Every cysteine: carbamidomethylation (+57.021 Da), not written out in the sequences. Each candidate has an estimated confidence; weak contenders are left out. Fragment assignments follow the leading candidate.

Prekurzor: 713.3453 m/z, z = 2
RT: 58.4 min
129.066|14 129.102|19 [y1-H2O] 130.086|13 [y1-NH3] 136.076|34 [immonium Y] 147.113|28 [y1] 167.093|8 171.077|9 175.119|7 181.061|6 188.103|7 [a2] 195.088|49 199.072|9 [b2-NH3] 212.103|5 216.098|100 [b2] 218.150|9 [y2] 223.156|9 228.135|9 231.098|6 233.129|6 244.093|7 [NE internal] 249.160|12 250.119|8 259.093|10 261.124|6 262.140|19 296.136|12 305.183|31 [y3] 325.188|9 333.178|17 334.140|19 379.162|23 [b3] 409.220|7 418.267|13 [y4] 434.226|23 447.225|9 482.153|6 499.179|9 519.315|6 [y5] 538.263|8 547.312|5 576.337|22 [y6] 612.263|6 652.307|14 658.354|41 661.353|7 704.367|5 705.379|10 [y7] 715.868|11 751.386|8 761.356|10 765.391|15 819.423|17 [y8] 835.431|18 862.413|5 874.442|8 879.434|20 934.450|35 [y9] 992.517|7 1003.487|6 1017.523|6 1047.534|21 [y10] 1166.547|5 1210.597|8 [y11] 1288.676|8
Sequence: TNYLDNEGTISAK
Reliability: 50%
Not ruled out: TNYIDNEGTISAK (50%)
Leucine and isoleucine cannot be told apart here.
Measured neutral mass: 1424.676 Da
Looks chimeric with: HGTIENLNITADK, 2+, precursor 713.37. Ions: b2 195.088, y2 262.140, b3 296.136, y3 333.178, b4 409.220, y4 434.226, b5 538.263, y5 547.312, b6 652.307, y6 661.353, b7 765.391, b8 879.434, b9 992.517, y9 1017.523, y12 1288.676

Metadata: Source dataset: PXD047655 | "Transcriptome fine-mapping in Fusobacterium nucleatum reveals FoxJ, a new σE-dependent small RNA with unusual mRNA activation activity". Sampled organism(s): Fusobacterium nucleatum subsp. nucleatum ATCC 23726. Conditions of this sample: strain: ATCC 23726; material: cells; genome: NZ_CP028109.1. Proteolysis: trypsin. The fragmentation method was HCD, and the measurements were made on Orbitrap Fusion.